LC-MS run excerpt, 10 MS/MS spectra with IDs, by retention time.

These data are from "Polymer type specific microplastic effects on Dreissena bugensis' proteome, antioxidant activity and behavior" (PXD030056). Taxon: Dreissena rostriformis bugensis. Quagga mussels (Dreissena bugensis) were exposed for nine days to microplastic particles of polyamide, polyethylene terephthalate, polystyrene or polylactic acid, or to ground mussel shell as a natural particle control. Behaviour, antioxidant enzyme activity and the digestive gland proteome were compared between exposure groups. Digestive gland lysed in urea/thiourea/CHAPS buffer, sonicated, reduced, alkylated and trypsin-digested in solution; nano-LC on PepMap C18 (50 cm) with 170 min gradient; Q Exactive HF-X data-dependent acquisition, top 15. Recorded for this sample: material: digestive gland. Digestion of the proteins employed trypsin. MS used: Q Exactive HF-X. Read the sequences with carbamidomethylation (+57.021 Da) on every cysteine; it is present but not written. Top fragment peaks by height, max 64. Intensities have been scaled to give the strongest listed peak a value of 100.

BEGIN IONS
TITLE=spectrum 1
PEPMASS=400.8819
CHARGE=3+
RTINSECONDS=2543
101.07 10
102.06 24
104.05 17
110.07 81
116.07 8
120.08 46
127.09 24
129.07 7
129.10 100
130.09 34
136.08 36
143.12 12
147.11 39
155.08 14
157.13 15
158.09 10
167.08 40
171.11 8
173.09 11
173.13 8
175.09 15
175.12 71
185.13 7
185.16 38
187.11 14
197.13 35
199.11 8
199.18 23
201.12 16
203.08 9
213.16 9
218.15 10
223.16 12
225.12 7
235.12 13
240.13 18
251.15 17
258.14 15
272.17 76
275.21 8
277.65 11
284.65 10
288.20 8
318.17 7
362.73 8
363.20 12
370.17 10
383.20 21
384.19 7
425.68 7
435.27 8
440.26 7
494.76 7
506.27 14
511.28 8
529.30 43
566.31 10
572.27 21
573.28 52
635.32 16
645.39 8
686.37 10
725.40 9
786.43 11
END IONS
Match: HLAIMPHPER
How sure: 90%
Bond coverage: 4 of 9
Order not fixed by the main ion series: H1-L2, A3-I4, P6-E9
Interpreted peaks: {"imm E": 102.06, "imm M": 104.05, "imm H": 110.07, "y_1-NH3": 158.09, "y_1": 175.12, "a_2": 223.16, "b_2": 251.15, "y_5 2+": 318.17, "y_3-H2O": 383.20, "y_3-NH3": 384.19, "b_4": 435.27, "b_5": 566.31, "y_5": 635.32}

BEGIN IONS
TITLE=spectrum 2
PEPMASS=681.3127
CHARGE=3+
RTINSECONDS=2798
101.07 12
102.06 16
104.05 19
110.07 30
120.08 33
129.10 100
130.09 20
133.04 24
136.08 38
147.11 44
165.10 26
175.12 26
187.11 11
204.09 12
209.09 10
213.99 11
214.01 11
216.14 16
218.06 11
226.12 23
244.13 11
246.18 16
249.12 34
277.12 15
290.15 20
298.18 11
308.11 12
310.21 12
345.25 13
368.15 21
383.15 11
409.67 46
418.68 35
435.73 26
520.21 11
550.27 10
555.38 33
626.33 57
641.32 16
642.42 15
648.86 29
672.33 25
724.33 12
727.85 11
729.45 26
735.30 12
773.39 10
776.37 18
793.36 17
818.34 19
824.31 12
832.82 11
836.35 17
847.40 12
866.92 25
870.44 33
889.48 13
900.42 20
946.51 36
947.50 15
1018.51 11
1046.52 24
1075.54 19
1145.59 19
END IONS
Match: NMHHSQTMEGCSSPLVVK
How sure: 99%
Bond coverage: 13 of 17
Order not fixed by the main ion series: N1-H3, S5-Q6, P14-L15
Interpreted peaks: {"imm Q": 101.07, "imm E": 102.06, "imm M": 104.05, "imm H": 110.07, "y_1-H2O": 129.10, "y_1-NH3": 130.09, "imm C(cam)": 133.04, "y_1": 147.11, "y_2": 246.18, "SPL internal": 298.18, "PLV internal": 310.21, "y_3": 345.25, "b_6 2+": 368.15, "b_3": 383.15, "b_7-H2O 2+": 409.67, "b_7 2+": 418.68, "b_4": 520.21, "y_5": 555.38, "y_6": 642.42, "y_7": 729.45, "b_6": 735.30, "b_7-H2O": 818.34, "b_7": 836.35, "y_8": 889.48, "y_9": 946.51, "y_10": 1075.54}

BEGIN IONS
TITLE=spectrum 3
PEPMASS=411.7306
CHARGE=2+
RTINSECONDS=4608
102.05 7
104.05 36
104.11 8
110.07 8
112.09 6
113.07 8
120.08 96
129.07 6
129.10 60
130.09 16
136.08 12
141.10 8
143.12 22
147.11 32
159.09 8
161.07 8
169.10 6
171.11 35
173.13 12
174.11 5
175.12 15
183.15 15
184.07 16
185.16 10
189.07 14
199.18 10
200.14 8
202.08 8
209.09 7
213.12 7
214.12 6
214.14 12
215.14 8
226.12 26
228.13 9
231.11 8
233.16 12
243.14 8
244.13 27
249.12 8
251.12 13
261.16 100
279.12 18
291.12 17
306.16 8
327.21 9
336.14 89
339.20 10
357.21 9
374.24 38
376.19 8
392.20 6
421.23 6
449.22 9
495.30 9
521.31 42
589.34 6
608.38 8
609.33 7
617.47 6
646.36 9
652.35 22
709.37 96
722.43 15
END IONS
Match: IGMFLNK
How sure: 99%
Bond coverage: 6 of 6
Order not fixed by the main ion series: none
Interpreted peaks: {"imm M": 104.05, "imm F": 120.08, "y_1-H2O": 129.10, "y_1-NH3": 130.09, "a_2": 143.12, "y_1": 147.11, "GM-CO internal": 161.07, "b_2": 171.11, "GM internal": 189.07, "LN-CO internal": 200.14, "LN internal": 228.13, "y_2-H2O": 243.14, "y_2-NH3": 244.13, "MF-CO internal": 251.12, "y_2": 261.16, "MF internal": 279.12, "GMF internal": 336.14, "y_3-NH3": 357.21, "y_3": 374.24, "MFL internal": 392.20, "b_4": 449.22, "y_4": 521.31, "y_5": 652.35, "y_6": 709.37}

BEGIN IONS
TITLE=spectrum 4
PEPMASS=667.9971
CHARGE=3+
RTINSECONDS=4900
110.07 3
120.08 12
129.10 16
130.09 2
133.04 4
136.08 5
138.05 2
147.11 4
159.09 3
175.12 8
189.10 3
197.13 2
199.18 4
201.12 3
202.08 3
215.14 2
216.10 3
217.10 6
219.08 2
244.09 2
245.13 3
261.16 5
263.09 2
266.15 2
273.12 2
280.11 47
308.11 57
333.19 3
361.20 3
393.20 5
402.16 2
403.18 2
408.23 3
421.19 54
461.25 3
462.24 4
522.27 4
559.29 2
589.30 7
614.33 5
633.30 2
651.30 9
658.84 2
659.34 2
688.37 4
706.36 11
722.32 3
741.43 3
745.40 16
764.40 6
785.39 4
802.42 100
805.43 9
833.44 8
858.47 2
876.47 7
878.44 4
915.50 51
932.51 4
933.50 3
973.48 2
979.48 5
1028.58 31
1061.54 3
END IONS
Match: KVM(+15.99)SPFVAM(+15.99)TNIENFNK
How sure: 99%
Bond coverage: 13 of 16
Order not fixed by the main ion series: K1-S4
Interpreted peaks: {"imm F": 120.08, "y_1-H2O": 129.10, "y_1-NH3": 130.09, "y_1": 147.11, "y_2": 261.16, "y_3": 408.23, "b_4": 462.24, "y_4": 522.27, "b_5": 559.29, "y_5-H2O": 633.30, "y_5": 651.30, "b_6": 706.36, "b_7-CH4SO": 741.43, "y_6": 764.40, "b_7": 805.43, "b_8": 876.47, "y_7": 878.44, "y_8": 979.48}

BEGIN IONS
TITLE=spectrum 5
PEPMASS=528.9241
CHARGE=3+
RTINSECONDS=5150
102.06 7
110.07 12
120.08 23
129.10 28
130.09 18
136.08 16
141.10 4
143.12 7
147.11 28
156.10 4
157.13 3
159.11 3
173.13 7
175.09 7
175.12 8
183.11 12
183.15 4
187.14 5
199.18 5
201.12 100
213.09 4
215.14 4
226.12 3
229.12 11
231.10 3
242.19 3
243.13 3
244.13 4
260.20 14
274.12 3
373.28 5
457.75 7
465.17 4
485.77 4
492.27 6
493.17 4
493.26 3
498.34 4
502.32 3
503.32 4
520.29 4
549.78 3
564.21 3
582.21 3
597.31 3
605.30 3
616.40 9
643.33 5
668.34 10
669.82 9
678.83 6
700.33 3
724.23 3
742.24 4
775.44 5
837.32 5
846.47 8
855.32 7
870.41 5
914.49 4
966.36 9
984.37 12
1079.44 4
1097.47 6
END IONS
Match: DLEEDHACIELIK
How sure: 99%
Bond coverage: 9 of 12
Order not fixed by the main ion series: D1-L2, C8-I9
Interpreted peaks: {"imm E": 102.06, "imm H": 110.07, "y_1-H2O": 129.10, "y_1-NH3": 130.09, "y_1": 147.11, "y_3 2+": 187.14, "a_2": 201.12, "LE-CO internal": 215.14, "b_2": 229.12, "y_2-H2O": 242.19, "LE internal": 243.13, "y_2": 260.20, "CI internal": 274.12, "y_3": 373.28, "y_8 2+": 492.27, "y_4": 502.32, "y_9 2+": 549.78, "y_10-H2O 2+": 605.30, "y_11-H2O 2+": 669.82, "y_11 2+": 678.83, "y_6": 775.44, "y_7": 846.47}

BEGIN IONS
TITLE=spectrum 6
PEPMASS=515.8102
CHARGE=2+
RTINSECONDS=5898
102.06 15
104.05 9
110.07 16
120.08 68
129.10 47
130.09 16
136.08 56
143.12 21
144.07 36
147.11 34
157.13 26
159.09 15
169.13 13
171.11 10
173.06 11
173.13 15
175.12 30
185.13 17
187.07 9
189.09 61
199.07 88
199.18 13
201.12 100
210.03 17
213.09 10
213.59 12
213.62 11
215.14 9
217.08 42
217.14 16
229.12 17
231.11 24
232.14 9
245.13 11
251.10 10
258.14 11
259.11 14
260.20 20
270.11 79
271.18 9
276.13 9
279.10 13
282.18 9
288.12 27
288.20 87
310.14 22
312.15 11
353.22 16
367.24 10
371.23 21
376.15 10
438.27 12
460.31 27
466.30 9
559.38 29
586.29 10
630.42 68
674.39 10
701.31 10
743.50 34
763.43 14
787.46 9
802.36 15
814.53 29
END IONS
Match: DTALAVSLIK
How sure: 99%
Bond coverage: 7 of 9
Order not fixed by the main ion series: D1-T2, S7-L8
Interpreted peaks: {"y_1-H2O": 129.10, "y_1-NH3": 130.09, "y_1": 147.11, "a_2": 189.09, "b_2-H2O": 199.07, "b_2": 217.08, "AVS internal": 258.14, "y_2": 260.20, "b_3-H2O": 270.11, "b_3": 288.12, "LAVS internal": 371.23, "y_4": 460.31, "y_5": 559.38, "y_6": 630.42, "y_7": 743.50, "y_8": 814.53}

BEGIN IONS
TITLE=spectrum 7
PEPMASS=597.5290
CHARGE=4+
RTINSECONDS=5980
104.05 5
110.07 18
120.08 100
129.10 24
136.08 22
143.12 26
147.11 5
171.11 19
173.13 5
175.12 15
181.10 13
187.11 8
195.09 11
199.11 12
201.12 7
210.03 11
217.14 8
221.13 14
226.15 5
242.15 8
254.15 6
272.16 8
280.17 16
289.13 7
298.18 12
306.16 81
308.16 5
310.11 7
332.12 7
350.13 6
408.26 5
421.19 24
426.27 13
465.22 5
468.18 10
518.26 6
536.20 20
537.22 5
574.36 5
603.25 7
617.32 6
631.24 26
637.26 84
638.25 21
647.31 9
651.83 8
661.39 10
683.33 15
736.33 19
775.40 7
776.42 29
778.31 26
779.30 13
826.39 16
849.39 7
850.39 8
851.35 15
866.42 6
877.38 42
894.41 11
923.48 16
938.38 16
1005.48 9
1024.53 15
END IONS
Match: HGDTGYFVKPTVFSDVTDDMR
How sure: 99%
Bond coverage: 15 of 20
Order not fixed by the main ion series: H1-G2, T4-G5, P10-V12, T17-D18
Interpreted peaks: {"imm M": 104.05, "imm H": 110.07, "imm F": 120.08, "imm Y": 136.08, "PT-CO internal": 171.11, "TV-CO internal": 173.13, "y_1": 175.12, "PT-H2O internal": 181.10, "b_2": 195.09, "PT internal": 199.11, "TV internal": 201.12, "KP internal": 226.15, "PTV-H2O internal": 280.17, "y_2-NH3": 289.13, "PTV internal": 298.18, "y_2": 306.16, "b_3": 310.11, "FSD internal": 350.13, "y_3": 421.19, "VKPT internal": 426.27, "b_5": 468.18, "a_6": 603.25, "b_6": 631.24, "y_5": 637.26, "PTVFSD internal": 647.31, "b_12 2+": 651.83, "y_6": 736.33, "b_7": 778.31, "b_15 2+": 826.39, "a_8": 849.39, "a_8 iso1": 850.39, "y_7": 851.35, "b_8": 877.38, "y_8": 938.38, "b_9": 1005.48}

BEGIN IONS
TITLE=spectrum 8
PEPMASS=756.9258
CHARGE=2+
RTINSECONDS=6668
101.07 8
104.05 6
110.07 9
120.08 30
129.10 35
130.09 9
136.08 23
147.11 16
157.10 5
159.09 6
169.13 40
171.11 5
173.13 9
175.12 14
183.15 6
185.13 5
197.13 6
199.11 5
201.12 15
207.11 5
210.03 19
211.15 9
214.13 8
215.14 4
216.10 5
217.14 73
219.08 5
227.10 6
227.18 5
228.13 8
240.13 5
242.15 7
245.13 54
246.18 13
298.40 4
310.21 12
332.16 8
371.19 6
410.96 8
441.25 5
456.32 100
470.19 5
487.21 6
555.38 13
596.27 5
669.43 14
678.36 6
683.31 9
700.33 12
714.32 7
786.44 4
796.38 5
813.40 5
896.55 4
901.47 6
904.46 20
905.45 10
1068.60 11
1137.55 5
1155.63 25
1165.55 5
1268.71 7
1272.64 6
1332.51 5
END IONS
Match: LMISGDNLNVPIVK
How sure: 99%
Bond coverage: 9 of 13
Order not fixed by the main ion series: L1-M2, G5-D6, N7-L8, P11-I12
Interpreted peaks: {"imm M": 104.05, "y_1-H2O": 129.10, "y_1-NH3": 130.09, "y_1": 147.11, "VP-CO internal": 169.13, "IS-CO internal": 173.13, "PI-CO internal": 183.15, "VP internal": 197.13, "IS internal": 201.12, "PI internal": 211.15, "a_2": 217.14, "NL internal": 228.13, "b_2": 245.13, "y_2": 246.18, "VPI internal": 310.21, "MIS internal": 332.16, "NLNV internal": 441.25, "y_4": 456.32, "y_5": 555.38, "y_6": 669.43, "b_7-NH3": 714.32, "y_8": 896.55, "y_10": 1068.60, "b_11-NH3": 1137.55, "y_11": 1155.63, "y_12": 1268.71}

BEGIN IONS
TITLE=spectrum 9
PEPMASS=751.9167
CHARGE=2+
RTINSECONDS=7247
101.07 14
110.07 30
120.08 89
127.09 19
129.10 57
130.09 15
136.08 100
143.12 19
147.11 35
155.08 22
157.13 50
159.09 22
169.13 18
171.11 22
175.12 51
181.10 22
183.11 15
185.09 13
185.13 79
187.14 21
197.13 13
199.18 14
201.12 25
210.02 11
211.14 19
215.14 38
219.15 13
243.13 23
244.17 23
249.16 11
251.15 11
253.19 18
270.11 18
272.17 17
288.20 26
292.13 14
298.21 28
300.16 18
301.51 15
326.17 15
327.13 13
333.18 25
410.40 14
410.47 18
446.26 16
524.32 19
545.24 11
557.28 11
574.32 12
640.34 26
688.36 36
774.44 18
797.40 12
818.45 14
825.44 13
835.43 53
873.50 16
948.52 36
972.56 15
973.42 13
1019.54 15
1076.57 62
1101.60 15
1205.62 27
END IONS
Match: ALLEGAIFNQLGEK
How sure: 99%
Bond coverage: 11 of 13
Order not fixed by the main ion series: A1-L2, G12-E13
Interpreted peaks: {"imm Q": 101.07, "imm F": 120.08, "y_1-H2O": 129.10, "y_1-NH3": 130.09, "y_1": 147.11, "a_2": 157.13, "b_2": 185.13, "b_3": 298.21, "LEG internal": 300.16, "y_3": 333.18, "y_4": 446.26, "y_5-NH3": 557.28, "y_5": 574.32, "y_6": 688.36, "y_7": 835.43, "y_8": 948.52, "y_9": 1019.54, "y_10": 1076.57, "y_11": 1205.62}

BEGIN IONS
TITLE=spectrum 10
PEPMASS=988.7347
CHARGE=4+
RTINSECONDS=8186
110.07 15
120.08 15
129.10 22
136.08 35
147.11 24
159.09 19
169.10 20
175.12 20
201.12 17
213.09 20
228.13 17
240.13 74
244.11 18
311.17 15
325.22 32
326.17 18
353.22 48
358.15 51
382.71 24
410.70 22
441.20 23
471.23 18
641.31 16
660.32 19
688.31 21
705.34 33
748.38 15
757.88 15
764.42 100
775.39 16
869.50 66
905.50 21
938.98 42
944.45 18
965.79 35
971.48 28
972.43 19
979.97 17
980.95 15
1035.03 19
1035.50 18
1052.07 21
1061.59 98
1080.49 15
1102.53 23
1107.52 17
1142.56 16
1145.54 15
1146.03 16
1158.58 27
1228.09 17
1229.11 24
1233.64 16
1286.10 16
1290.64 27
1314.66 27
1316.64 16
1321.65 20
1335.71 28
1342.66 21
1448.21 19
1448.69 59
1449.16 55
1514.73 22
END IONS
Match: GWNIYAPAALPDLDGDDVNDIVISHGGDPTVPANVHAR
How sure: 90%
Bond coverage: 14 of 37
Order not fixed by the main ion series: G1-W2, Y5-A6, P7-A9, P11-D14, G15-V18, N19-I23, S24-H25, G27-D28, P29-V31, P32-A37
Interpreted peaks: {"imm H": 110.07, "imm Y": 136.08, "imm W": 159.09, "y_1": 175.12, "APA internal": 240.13, "b_2": 244.11, "APAA internal": 311.17, "LPD internal": 326.17, "PAAL internal": 353.22, "b_3": 358.15, "y_7 2+": 382.71, "PDLD internal": 441.20, "b_4": 471.23, "b_6-NH3": 688.31, "b_6": 705.34, "y_15 2+": 757.88, "y_7": 764.42, "b_9": 944.45, "y_28 3+": 965.79, "y_20 2+": 1035.03, "y_10": 1061.59, "y_11-H2O": 1158.58, "y_24 2+": 1228.09, "y_12": 1233.64, "y_13": 1290.64, "y_28 2+": 1448.21, "y_15": 1514.73}